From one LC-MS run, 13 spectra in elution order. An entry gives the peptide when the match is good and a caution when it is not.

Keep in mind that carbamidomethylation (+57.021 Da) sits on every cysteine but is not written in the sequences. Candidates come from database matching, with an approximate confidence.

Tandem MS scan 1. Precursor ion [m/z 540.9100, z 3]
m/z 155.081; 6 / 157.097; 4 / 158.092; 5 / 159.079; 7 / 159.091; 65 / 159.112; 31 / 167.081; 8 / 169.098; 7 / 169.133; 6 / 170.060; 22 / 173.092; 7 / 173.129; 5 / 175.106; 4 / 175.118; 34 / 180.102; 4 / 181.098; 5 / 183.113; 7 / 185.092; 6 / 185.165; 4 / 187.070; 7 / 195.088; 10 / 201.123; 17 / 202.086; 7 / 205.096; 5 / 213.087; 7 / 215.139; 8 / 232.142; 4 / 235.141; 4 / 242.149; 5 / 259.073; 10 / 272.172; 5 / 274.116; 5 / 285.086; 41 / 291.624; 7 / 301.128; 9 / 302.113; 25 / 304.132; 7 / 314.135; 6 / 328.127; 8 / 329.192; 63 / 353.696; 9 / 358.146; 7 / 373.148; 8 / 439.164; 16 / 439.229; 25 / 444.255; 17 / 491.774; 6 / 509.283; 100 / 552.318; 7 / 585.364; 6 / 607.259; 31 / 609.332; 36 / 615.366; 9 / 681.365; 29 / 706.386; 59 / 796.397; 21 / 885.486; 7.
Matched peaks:
- y1, 175.118
- y3, 439.229
- y4, 552.318
- y5, 609.332
- y6, 706.386
- y6++, 353.696
- b2, 301.128
- b3, 358.146
- b5++, 291.624
- y1-NH3, 158.092
What it could be:
  YHGHSMSDPGITYR - 0.98
Molecular formula: C70H101N21O22S | Share of listed intensity explained: 22% | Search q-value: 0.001

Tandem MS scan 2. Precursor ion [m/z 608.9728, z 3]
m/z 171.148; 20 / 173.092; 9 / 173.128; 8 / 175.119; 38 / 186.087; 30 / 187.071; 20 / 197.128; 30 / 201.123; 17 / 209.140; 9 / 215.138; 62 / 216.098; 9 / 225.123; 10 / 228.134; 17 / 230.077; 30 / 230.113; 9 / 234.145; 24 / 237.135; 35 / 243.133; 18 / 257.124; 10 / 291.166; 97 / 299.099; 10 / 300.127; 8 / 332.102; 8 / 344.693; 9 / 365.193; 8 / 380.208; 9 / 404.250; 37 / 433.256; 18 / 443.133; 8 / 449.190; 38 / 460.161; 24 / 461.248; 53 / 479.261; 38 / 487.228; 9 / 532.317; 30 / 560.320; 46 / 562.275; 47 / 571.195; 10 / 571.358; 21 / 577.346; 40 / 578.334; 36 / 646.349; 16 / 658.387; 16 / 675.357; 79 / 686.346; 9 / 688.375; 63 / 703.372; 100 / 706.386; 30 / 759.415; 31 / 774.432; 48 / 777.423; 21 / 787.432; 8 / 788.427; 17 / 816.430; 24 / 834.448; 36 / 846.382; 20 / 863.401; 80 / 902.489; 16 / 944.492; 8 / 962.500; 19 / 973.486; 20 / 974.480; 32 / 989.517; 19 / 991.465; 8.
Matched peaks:
- y2, 234.145
- y3, 291.166
- y4, 404.250
- y6, 646.349
- y7, 703.372
- y8, 863.401
- y9, 991.465
- b2, 243.133
- b4, 479.261
- b5, 578.334
- b6, 706.386
- b7, 777.423
- b8, 834.448
- b9, 962.500
- y7-NH3, 686.346
- y8-NH3, 846.382
- y9-H2O++, 487.228
- b2-H2O, 225.123
- b4-H2O, 461.248
- b5-H2O, 560.320
- b6-H2O, 688.375
- b6-H2O++, 344.693
- b7-H2O, 759.415
- b7-H2O++, 380.208
- b8-H2O, 816.430
- b9-H2O, 944.492
- a2, 215.138
- int(GQ), 186.087
- int(VH-CO), 209.140
- int(VQ), 228.134
- int(VH), 237.135
- int(QAG), 257.124
- int(GNQ), 300.127
- int(CGN), 332.102
- int(HVQ), 365.193
- int(QCGN), 460.161
What it could be:
  EIVHVQAGQCGNQIGSK - 0.99
Molecular formula: C75H125N25O26S | Share of listed intensity explained: 61% | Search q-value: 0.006

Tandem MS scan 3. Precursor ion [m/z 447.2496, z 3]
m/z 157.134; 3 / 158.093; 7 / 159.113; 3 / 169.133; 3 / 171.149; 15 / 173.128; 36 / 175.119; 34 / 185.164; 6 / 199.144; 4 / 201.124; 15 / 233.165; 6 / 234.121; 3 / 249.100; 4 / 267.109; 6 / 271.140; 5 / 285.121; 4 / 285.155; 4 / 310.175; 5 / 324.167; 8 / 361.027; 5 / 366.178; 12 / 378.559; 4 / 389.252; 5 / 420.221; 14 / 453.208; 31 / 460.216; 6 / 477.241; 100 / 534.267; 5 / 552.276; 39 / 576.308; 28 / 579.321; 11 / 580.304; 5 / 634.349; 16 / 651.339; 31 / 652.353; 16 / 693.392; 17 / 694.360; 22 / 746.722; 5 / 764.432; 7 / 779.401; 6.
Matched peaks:
- y1, 175.119
- y4, 420.221
- y5, 477.241
- y6, 576.308
- b3, 324.167
- b6, 651.339
- b7, 764.432
- y1-NH3, 158.093
- y5-NH3, 460.216
- a2, 159.113
What it could be:
  SVHDVILVGGSTR - 0.80
  SVHDIVLVGGSTR - 0.10

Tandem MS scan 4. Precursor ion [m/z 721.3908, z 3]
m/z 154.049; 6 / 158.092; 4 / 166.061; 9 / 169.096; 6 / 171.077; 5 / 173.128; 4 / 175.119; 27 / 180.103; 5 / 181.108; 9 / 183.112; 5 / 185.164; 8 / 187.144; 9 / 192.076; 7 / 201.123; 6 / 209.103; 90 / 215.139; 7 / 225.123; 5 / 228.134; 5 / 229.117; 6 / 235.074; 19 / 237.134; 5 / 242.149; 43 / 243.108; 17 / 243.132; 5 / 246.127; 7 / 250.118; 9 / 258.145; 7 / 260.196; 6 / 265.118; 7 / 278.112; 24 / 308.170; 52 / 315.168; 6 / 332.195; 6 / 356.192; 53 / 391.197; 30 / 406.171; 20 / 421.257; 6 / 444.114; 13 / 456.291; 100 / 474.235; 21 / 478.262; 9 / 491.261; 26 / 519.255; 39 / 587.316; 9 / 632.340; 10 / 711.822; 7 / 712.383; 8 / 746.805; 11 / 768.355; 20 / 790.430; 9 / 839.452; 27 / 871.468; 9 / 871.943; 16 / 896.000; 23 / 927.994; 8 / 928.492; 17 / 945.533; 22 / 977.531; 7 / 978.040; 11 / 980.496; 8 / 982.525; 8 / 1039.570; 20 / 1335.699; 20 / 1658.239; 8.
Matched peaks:
- y1, 175.119
- y4, 456.291
- y9, 982.525
- y16++, 871.468
- y17++, 927.994
- y18++, 977.531
- b2, 209.103
- b3, 308.170
- b4, 421.257
- y1-NH3, 158.092
- y12-H2O, 1335.699
- y16-CH4SO++, 839.452
- y17-CH4SO++, 896.000
- y18-CH4SO++, 945.533
- a2, 181.108
- int(NSI), 315.168
- y17++ isotope, 928.492
- y18++ isotope, 978.040
What it could be:
  AHVIVM(ox)AATNRPNSIDPALR - 0.90
Molecular formula: C92H156N30O28S | Share of listed intensity explained: 43% | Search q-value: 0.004

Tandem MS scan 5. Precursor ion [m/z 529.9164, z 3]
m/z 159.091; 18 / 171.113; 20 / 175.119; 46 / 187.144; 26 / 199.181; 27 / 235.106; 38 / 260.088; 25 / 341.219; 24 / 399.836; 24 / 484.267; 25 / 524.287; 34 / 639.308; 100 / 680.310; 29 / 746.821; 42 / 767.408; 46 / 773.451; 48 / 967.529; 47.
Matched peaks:
- y1, 175.119
- y4, 524.287
- y5, 639.308
- y6, 767.408
- y8, 967.529
- y8++, 484.267
- b3, 260.088
What it could be:
  SGDEMTSLKDYVSR - 0.90
Molecular formula: C65H106N18O26S | Share of listed intensity explained: 52% | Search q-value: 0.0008

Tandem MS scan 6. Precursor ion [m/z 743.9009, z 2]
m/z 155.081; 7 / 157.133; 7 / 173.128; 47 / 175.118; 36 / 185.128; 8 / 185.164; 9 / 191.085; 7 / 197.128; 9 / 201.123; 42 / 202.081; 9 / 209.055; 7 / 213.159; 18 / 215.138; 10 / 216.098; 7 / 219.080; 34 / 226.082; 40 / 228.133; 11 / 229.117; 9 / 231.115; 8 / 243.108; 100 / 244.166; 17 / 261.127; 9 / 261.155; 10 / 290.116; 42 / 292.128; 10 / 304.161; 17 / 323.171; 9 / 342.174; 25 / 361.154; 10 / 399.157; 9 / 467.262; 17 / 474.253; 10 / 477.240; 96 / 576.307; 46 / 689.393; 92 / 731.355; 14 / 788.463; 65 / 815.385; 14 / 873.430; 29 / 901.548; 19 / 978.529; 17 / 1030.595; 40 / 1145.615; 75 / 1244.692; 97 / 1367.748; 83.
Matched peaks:
- y1, 175.118
- y5, 477.240
- y6, 576.307
- y7, 689.393
- y8, 788.463
- y9, 901.548
- y10, 1030.595
- y11, 1145.615
- y12, 1244.692
- b2, 243.108
- b3, 342.174
- b2-NH3, 226.082
- int(LV-CO), 185.164
- int(GGS), 202.081
- int(LV), 213.159
- int(QV), 228.133
What it could be:
  NQVDELVLVGGSTR - 0.45
  NQVDEIVLVGGSTR - 0.45

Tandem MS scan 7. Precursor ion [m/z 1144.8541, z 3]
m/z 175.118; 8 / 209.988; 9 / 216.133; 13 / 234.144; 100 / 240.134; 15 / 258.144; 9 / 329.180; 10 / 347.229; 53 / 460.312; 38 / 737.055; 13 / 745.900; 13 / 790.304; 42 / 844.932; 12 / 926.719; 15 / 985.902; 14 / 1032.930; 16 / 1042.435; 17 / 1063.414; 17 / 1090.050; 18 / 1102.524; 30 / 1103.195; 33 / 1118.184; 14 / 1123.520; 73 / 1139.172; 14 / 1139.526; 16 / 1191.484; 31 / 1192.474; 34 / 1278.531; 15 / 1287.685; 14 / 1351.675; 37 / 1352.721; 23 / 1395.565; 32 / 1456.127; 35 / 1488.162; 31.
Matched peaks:
- y2, 234.144
- y3, 347.229
- y4, 460.312
- y15, 1351.675
- y18++, 844.932
- y29++, 1488.162
- b2, 258.144
- b3, 329.180
- b7, 790.304
- b9, 1063.414
- b10, 1191.484
- b12, 1395.565
- y2-H2O, 216.133
- y15-CH4SO, 1287.685
- b2-H2O, 240.134
- b18-NH3++, 1032.930
- prec-CH4SO+++, 1123.520
- prec-NH3+++, 1139.172
What it could be:
  KEAEGCDCLQGFTM(ox)THSLGGGTGSGM(ox)GTLLISK - 0.90
Molecular formula: C140H230N40O52S4 | Share of listed intensity explained: 64% | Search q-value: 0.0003

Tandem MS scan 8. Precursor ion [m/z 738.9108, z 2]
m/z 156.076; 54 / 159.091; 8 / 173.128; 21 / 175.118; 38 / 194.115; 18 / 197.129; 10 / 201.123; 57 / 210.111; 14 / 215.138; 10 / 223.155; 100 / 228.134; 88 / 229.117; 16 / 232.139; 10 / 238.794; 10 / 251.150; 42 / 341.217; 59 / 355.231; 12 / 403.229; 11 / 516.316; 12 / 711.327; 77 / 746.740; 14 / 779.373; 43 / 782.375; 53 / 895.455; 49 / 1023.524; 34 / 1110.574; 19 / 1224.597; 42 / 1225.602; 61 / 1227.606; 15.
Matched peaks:
- y1, 175.118
- y2, 232.139
- y7, 711.327
- y8, 782.375
- y9, 895.455
- y10, 1023.524
- b2, 228.134
- b3, 341.217
- int(LLQ), 355.231
What it could be:
  LNLLQLAPGGHMGR - 0.99
Molecular formula: C64H109N21O17S | Share of listed intensity explained: 42% | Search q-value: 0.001

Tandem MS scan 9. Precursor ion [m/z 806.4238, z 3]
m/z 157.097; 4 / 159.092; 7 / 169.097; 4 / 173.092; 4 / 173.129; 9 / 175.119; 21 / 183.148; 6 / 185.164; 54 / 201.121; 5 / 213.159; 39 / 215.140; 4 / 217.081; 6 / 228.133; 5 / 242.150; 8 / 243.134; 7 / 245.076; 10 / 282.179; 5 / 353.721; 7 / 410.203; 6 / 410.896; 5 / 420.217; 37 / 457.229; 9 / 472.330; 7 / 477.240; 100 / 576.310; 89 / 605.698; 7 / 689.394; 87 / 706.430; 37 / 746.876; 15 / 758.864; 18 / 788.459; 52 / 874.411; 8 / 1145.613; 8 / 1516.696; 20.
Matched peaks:
- y1, 175.119
- y4, 420.217
- y5, 477.240
- y6, 576.310
- y7, 689.394
- y8, 788.459
- y11, 1145.613
- b2, 213.159
- b4, 457.229
- b14, 1516.696
- a2, 185.164
- int(VG), 157.097
- int(LE-CO), 215.140
- int(SE), 217.081
- int(LE), 243.134
- int(ED), 245.076
What it could be:
  VLEDADVSKSEVDEIVLVGGSTR - 0.90
Molecular formula: C102H173N27O40 | Share of listed intensity explained: 77% | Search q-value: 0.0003

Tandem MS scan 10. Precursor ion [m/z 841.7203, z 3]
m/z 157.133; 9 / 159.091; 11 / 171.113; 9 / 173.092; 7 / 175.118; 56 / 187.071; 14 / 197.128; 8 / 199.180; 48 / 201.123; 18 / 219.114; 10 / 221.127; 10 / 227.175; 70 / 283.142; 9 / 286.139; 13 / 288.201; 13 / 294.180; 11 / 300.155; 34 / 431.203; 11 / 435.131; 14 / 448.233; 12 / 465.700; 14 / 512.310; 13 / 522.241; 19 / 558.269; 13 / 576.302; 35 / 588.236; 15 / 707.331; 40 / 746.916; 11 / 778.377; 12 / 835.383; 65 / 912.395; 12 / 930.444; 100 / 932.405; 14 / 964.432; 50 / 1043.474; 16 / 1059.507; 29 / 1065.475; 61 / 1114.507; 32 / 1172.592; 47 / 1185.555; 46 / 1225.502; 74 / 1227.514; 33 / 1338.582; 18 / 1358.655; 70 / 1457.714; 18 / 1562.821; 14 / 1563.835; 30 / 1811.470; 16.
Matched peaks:
- y1, 175.118
- y2, 288.201
- y3, 448.233
- y4, 576.302
- y5, 707.331
- y6, 778.377
- y7, 835.383
- y8, 964.432
- y9, 1065.475
- y10, 1225.502
- y11, 1338.582
- b5, 588.236
- b9++, 465.700
- b10, 1043.474
- b10++, 522.241
- b11, 1114.507
- b12, 1185.555
- y3-NH3, 431.203
- b9-H2O, 912.395
- int(AD), 187.071
- int(ADI), 300.155
What it could be:
  ETHGYVGADIAALCTEGAMQCIR - 0.99
Molecular formula: C104H167N31O36S3 | Share of listed intensity explained: 50% | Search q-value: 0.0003

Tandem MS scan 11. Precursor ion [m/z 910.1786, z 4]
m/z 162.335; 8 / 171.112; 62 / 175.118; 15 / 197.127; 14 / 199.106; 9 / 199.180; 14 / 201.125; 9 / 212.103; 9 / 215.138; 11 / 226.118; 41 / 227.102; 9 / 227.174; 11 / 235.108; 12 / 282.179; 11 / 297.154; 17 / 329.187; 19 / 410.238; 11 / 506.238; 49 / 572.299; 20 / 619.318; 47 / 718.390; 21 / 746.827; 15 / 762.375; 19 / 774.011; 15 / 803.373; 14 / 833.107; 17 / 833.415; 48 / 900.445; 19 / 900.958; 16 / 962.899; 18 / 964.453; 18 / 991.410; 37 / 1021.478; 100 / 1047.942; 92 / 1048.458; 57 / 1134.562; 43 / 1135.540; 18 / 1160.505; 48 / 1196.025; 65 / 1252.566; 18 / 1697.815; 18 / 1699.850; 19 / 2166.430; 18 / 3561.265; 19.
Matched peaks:
- y4, 506.238
- y5, 619.318
- y6, 718.390
- y7, 833.415
- y8, 964.453
- y9, 1021.478
- y10, 1134.562
- b2, 171.112
- b17++, 991.410
- b18++, 1047.942
- b20++, 1160.505
- b20+++, 774.011
- b21++, 1196.025
- b22++, 1252.566
- y2-NH3, 201.125
- y16-NH3++, 900.445
- int(IL-CO), 199.180
- int(PQ), 226.118
- int(IL), 227.174
- int(PQA), 297.154
- int(IPQA), 410.238
What it could be:
  AVVDCGFEHPSEVQHECIPQAILGMDVICQAK - 0.90
Molecular formula: C155H245N43O50S4 | Share of listed intensity explained: 67% | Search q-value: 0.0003

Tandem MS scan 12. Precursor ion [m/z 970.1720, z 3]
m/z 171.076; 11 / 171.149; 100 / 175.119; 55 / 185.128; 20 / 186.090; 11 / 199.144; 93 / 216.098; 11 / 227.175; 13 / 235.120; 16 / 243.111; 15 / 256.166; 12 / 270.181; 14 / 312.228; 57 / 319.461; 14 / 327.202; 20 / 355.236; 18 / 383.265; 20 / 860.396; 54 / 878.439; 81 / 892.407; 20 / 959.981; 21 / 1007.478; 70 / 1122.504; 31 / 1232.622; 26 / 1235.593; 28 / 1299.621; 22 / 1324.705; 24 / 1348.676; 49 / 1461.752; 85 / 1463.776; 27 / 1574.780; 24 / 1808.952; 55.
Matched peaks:
- y1, 175.119
- y7, 878.439
- y8, 1007.478
- y9, 1122.504
- y10, 1235.593
- y11, 1348.676
- y12, 1461.752
- y15, 1808.952
- b2, 199.144
- b3, 312.228
- b4, 383.265
- a2, 171.149
- int(IA), 185.128
- int(TN), 216.098
- int(IL), 227.175
- int(PH), 235.120
- int(NQ), 243.111
- int(IAA), 256.166
- int(IAAA), 327.202
- int(VIAA), 355.236
What it could be:
  VVIAAAM(ox)WNQPHILILDEPTNYLDR - 0.90
Molecular formula: C132H206N34O38S | Share of listed intensity explained: 76% | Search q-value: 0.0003

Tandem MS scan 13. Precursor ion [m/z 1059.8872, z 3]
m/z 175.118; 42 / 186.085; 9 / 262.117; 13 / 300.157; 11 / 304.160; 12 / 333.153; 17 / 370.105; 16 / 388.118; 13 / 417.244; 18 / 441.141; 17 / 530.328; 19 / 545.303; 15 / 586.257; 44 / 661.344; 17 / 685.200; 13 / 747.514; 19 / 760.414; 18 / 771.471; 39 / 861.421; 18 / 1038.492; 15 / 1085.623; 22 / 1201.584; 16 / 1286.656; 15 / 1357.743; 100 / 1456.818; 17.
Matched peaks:
- y1, 175.118
- y2, 304.160
- y3, 417.244
- y4, 530.328
- y7, 771.471
- y11, 1085.623
- y15, 1357.743
- y16, 1456.818
- b3, 300.157
- int(QG), 186.085
- int(FN), 262.117
- int(QGF), 333.153
What it could be:
  LADNCTGLQGFLVFNAVGGGTGSGLGALLLER - 0.90
Molecular formula: C139H225N39O44S | Share of listed intensity explained: 57% | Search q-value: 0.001

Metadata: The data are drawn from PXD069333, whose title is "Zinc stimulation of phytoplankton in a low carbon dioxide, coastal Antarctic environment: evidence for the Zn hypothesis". The digestion used trypsin. MS instrument: Orbitrap Fusion.